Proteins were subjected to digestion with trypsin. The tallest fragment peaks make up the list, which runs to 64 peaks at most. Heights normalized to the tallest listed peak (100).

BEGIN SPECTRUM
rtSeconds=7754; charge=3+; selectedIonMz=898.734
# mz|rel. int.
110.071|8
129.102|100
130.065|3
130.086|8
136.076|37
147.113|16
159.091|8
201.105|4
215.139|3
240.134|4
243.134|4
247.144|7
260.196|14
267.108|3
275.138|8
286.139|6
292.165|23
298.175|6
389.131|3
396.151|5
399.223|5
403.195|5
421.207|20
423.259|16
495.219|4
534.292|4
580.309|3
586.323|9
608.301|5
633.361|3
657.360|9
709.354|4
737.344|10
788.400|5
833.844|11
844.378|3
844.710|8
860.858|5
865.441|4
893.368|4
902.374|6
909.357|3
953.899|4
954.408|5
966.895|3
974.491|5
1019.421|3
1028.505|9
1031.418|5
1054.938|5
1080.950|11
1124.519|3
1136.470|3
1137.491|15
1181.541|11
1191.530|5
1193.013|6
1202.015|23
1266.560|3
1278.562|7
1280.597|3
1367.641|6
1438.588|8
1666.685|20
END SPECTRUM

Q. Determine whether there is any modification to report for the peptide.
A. Yes. Modification(s): carbamidomethylation on C11 and carbamidomethylation on C14.

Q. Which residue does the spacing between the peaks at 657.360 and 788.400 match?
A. The gap amounts to 131.040; the matching residue is methionine (M) at residue mass 131.040.

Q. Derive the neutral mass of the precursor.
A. Multiplying (m/z − 1.00728) by 3 gives a neutral mass of 2693.180 Da.

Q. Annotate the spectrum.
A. {"y(1)+": 147.113, "y(2)+": 260.196, "y(3)+": 423.259, "y(4)+": 586.323, "y(5)+": 657.360, "y(6)+": 788.400, "y(9)+": 1191.530, "y(10)+": 1278.562, "y(11)+": 1438.588, "y(13)+": 1666.685, "y(13)++": 833.844, "y(14)++": 902.374, "y(15)++": 966.895, "y(16)++": 1031.418, "y(17)++": 1080.950, "y(18)++": 1137.491, "y(19)++": 1202.015, "y(20)+++": 844.378, "b(2)+": 292.165, "b(3)+": 421.207, "b(4)+": 534.292, "b(5)+": 633.361, "b(8)+": 1028.505, "b(14)++": 860.858, "b(15)++": 953.899, "b(16)++": 1019.421, "b(17)++": 1054.938, "b(18)++": 1136.470, "y(1)-H2O+": 129.102, "y(1)-NH3+": 130.086, "y(14)-H2O++": 893.368, "y(19)-H2O++": 1193.013, "b(2)-NH3+": 275.138, "b(3)-H2O+": 403.195, "internal-EL-CO": 215.139, "internal-EL": 243.134, "internal-EH": 267.108, "internal-PMC[Carbamidomethyl]": 389.131, "internal-EEH": 396.151, "internal-VEEH": 495.219, "immonium H": 110.071, "immonium Y": 136.076, "immonium W": 159.091, "y(20)+++ iso1": 844.710, "b(15)++ iso1": 954.408}

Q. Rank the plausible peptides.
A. {"YKELVEEHPMC[Carbamidomethyl]SGC[Carbamidomethyl]WMAYYIK": 0.99}